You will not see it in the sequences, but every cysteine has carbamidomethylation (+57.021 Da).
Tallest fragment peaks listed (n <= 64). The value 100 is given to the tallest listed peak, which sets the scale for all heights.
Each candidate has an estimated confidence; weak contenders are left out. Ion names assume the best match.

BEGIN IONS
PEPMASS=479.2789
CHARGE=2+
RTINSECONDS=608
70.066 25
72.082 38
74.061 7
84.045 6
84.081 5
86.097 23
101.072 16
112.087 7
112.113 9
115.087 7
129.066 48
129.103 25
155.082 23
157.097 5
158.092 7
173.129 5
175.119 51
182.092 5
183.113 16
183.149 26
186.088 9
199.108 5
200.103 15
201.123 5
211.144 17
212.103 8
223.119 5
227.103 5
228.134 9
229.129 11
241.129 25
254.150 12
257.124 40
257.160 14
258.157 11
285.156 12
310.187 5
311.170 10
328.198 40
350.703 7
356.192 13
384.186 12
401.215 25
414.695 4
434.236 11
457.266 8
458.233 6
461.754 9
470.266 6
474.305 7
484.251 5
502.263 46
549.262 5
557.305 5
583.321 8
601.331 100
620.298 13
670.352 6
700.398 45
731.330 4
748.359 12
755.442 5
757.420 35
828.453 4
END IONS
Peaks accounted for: 70.066 = immonium P, 72.082 = immonium V, 74.061 = a1, 84.045 = immonium E-H2O, 86.097 = immonium L/I, 112.087 = immonium R-NH3, 158.092 = y1-NH3, 175.119 = y1, 241.129 = b2-NH3, 258.157 = b2, 350.703 = y6++, 474.305 = y4, 484.251 = b4, 583.321 = b5, 670.352 = b6, 700.398 = y6
Best candidate: TRPEVSIR
ID confidence: 0.98
Also possible: none
PTMs: none | Formula: C40H72N14O13 | Theoretical neutral mass: 956.5403 Da | Precursor error: +3.0 ppm | Matched intensity: 28% | Bond coverage: 5 of 7 | From protein: Lipoprotein (MXAN_2423, Q1D9N0) | Neutral mass: 956.543 Da | Stretches of unproven order: T1-R2, P3-E4
Likely interfering peptide: AGAGVVTPER, charge 2, m/z 478.76; its peaks: 129.066 = b2, 200.103 = b3, 257.124 = b4, 356.192 = b5, 401.215 = y3, 502.263 = y4, 601.331 = y5, 757.420 = y7, 828.453 = y8

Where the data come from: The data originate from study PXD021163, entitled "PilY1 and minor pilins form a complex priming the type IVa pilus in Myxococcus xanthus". The sample was taken from Myxococcus xanthus DK 1622. Sample details: strain: DK1622 derivative. Digestion: trypsin. What were the spectra measured on? Q Exactive.